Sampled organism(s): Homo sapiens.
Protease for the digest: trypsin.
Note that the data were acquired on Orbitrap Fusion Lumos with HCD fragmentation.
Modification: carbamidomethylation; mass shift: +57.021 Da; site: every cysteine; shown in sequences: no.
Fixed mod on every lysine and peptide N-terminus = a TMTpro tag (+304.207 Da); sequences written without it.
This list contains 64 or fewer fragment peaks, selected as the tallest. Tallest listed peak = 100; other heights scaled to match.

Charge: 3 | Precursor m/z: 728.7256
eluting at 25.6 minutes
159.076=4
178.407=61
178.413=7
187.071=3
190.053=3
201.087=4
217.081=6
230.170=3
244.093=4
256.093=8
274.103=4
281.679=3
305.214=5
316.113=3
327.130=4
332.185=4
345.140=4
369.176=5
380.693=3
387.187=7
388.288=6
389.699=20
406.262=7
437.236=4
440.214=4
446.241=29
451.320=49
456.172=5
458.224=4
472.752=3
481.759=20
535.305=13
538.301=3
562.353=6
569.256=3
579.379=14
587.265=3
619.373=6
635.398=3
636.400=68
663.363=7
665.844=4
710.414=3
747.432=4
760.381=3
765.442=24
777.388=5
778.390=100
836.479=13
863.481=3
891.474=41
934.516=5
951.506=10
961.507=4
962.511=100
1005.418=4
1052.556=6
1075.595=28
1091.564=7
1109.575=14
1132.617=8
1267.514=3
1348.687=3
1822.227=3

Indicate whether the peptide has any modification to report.
No modifications to list.

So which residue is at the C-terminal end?
Lysine, i.e. K.

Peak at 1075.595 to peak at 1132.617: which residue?
Taking the difference yields 57.022, in agreement with glycine (G), residue mass 57.021.

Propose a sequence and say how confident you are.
{"TEQDLALGTDAEGQK": "very strong"}

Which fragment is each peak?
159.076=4 int GT
178.407=61 none
178.413=7 none
187.071=3 int DA
190.053=3 none
201.087=4 int AE
217.081=6 int TD
230.170=3 none
244.093=4 int QD
256.093=8 int GTD-H2O
274.103=4 int GTD
281.679=3 y_2-NH3++
305.214=5 tag ion
316.113=3 int DAE
327.130=4 none
332.185=4 none
345.140=4 int GTDA
369.176=5 none
380.693=3 none
387.187=7 int LGTD
388.288=6 none
389.699=20 none
406.262=7 b_1+
437.236=4 none
440.214=4 none
446.241=29 none
451.320=49 y_1+
456.172=5 none
458.224=4 none
472.752=3 none
481.759=20 none
535.305=13 b_2+
538.301=3 none
562.353=6 y_2-NH3+
569.256=3 none
579.379=14 y_2+
587.265=3 none
619.373=6 y_3-NH3+
635.398=3 none
636.400=68 y_3+
663.363=7 b_3+
665.844=4 none
710.414=3 none
747.432=4 y_4-H2O+
760.381=3 b_4-H2O+
765.442=24 y_4+
777.388=5 none
778.390=100 b_4+
836.479=13 y_5+
863.481=3 a_5+
891.474=41 b_5+
934.516=5 a_6+
951.506=10 y_6+
961.507=4 none
962.511=100 b_6+
1005.418=4 none
1052.556=6 y_7+
1075.595=28 b_7+
1091.564=7 y_8-H2O+
1109.575=14 y_8+
1132.617=8 b_8+
1267.514=3 none
1348.687=3 b_10+
1822.227=3 none

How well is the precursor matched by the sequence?
We calculate m/z 728.7262, so the error is -0.8 ppm.

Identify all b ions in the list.
b1, b2, b3, b4, b5, b6, b7, b8 and b10.

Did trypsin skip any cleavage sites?
No site was missed.

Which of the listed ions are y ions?
y1, y2, y3, y4, y5, y6, y7 and y8.